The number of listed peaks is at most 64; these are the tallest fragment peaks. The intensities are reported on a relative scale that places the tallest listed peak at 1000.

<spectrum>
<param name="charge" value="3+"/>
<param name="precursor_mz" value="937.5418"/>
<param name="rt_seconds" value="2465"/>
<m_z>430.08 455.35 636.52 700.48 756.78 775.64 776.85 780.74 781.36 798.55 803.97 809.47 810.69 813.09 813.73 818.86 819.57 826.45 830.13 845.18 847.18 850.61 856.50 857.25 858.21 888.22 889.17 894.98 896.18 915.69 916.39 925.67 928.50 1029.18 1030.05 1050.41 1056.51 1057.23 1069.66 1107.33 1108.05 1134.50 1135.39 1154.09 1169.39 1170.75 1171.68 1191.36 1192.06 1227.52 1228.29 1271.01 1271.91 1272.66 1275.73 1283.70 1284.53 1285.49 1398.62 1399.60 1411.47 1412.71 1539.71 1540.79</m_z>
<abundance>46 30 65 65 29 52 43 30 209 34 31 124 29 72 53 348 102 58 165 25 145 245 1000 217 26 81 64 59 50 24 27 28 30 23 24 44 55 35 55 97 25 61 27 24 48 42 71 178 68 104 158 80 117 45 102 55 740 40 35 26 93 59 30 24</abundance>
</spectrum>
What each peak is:
1271.91 y11
636.52 y11^2+
1191.36 y21^2+
430.08 b4
826.45 b8
1056.51 b10
1107.33 b20^2+
781.36 b21^3+
1227.52 b22^2+
818.86 b22^3+
1284.53 b23^2+
856.50 b23^3+
809.47 b8-NH3
830.13 b15-H2O^2+
Peptide: RASDVLAITEILEKHNATHIQIIPK
Estimated probability: 0.99
PTMs: none
Theoretical neutral mass: 2809.5814 Da
Mass error: +7.9 ppm
Intensity explained: 53%
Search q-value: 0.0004
Protein match: Pyruvate kinase (C8U37_10753, A0A2T5ILI6)
Taxon: Trichococcus patagoniensis
Neutral mass: 2809.604 Da
Order not fixed by the main ion series: R1-D4, V5-I8, T9-E10, I11-K14, H15-I20, P24-K25

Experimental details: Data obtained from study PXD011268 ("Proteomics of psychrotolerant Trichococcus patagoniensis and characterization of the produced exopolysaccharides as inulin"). Derived from Trichococcus patagoniensis. Recorded for this sample: strain: DSM 18806T; material: cells; treatment: growth at 0 °C; extract: French press lysate, in-gel tryptic digest; fraction: gel slice b. Digested with trypsin. Note that the data were acquired on LTQ Orbitrap with CID fragmentation. Fragments were measured at unit resolution, so match them within 0.5 m/z.